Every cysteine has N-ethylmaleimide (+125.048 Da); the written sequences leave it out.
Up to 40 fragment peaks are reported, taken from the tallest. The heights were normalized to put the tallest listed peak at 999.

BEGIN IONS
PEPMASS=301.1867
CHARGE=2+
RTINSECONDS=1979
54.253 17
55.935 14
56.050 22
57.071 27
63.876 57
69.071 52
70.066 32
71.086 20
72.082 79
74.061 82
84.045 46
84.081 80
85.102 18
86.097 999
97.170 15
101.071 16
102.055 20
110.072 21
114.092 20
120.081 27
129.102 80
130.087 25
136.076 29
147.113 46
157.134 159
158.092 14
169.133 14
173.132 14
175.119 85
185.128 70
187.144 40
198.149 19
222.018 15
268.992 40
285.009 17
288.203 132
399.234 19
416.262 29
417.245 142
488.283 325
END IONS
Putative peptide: IAGVGGK (prob. 80%)
Assigned peaks: 147.113 [y1+ +K], 417.245 [y5+], 488.283 [y6+ +A], 185.128 [b2+ +IA], 129.102 [y1-H2O+], 130.087 [y1-NH3+], 157.134 [a2+], 72.082 [imm. V], 84.081 [imm. K-NH3], 86.097 [imm. L/I]

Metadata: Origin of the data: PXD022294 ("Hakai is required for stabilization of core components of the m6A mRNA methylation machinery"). The sample was sourced from Drosophila melanogaster. Sample conditions: strain: S2R+; material: cells; genotype: control knockdown (lacZ dsRNA). The sample was digested using trypsin. Mass spectrometer Q Exactive Plus, fragmentation HCD.